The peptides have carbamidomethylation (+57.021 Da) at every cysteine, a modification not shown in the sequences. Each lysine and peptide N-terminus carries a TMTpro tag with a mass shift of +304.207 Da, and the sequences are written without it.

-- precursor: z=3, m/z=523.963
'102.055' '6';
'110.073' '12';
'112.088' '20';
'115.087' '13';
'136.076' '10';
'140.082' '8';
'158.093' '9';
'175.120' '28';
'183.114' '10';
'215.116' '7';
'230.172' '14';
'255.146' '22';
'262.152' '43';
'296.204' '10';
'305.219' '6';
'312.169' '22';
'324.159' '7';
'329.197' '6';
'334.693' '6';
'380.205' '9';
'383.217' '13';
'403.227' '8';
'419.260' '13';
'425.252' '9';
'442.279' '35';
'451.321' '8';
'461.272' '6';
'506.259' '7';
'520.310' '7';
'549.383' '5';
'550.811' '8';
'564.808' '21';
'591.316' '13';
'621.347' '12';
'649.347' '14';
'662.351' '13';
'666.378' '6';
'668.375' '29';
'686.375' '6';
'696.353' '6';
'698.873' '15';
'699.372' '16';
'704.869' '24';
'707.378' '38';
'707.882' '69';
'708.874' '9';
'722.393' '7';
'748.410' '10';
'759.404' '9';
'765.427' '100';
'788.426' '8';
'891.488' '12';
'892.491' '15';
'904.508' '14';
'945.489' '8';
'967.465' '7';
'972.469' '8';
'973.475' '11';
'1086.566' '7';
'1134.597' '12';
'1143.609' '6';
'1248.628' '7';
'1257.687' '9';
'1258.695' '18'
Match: NTERPPEIGPR, probability 99%
Elemental formula: C61[13C]7H113N19[15N]2O21 | Bond coverage: 8 of 10 | Protein: Serine/threonine-protein kinase LMTK3 (Lmtk3, Q5XJV6) | Residues: 995-1005 | Stretches of unproven order: P6-E7, G9-P10
Interpreted peaks:
'102.055' '6' "imm. E";
'110.073' '12' "?";
'112.088' '20' "imm. R-NH3";
'115.087' '13' "?";
'136.076' '10' "?";
'140.082' '8' "?";
'158.093' '9' "y1-NH3";
'175.120' '28' "y1";
'183.114' '10' "?";
'215.116' '7' "?";
'230.172' '14' "?";
'255.146' '22' "y2-NH3";
'262.152' '43' "?";
'296.204' '10' "?";
'305.219' '6' "cleaved tag";
'312.169' '22' "y3-NH3";
'324.159' '7' "internal-PPE";
'329.197' '6' "y3";
'334.693' '6' "y6²⁺";
'380.205' '9' "?";
'383.217' '13' "y7²⁺";
'403.227' '8' "b4²⁺";
'419.260' '13' "b1";
'425.252' '9' "y4-NH3";
'442.279' '35' "y4";
'451.321' '8' "?";
'461.272' '6' "y8²⁺";
'506.259' '7' "?";
'520.310' '7' "b2";
'549.383' '5' "?";
'550.811' '8' "?";
'564.808' '21' "b7²⁺";
'591.316' '13' "internal-PPEIGP";
'621.347' '12' "b8²⁺";
'649.347' '14' "b3";
'662.351' '13' "?";
'666.378' '6' "?";
'668.375' '29' "y6";
'686.375' '6' "?";
'696.353' '6' "?";
'698.873' '15' "?";
'699.372' '16' "?";
'704.869' '24' "?";
'707.378' '38' "?";
'707.882' '69' "?";
'708.874' '9' "?";
'722.393' '7' "?";
'748.410' '10' "y7-NH3";
'759.404' '9' "?";
'765.427' '100' "y7";
'788.426' '8' "b4-NH3";
'891.488' '12' "?";
'892.491' '15' "?";
'904.508' '14' "y8-NH3";
'945.489' '8' "?";
'967.465' '7' "?";
'972.469' '8' "?";
'973.475' '11' "?";
'1086.566' '7' "?";
'1134.597' '12' "y10-NH3";
'1143.609' '6' "?";
'1248.628' '7' "?";
'1257.687' '9' "?";
'1258.695' '18' "?"

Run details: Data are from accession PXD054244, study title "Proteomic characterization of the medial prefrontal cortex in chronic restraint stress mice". Taxon: Mus musculus. Sample details: material: medial prefrontal cortex. Enzyme used for proteolysis: trypsin. MS instrument: Orbitrap Fusion Lumos.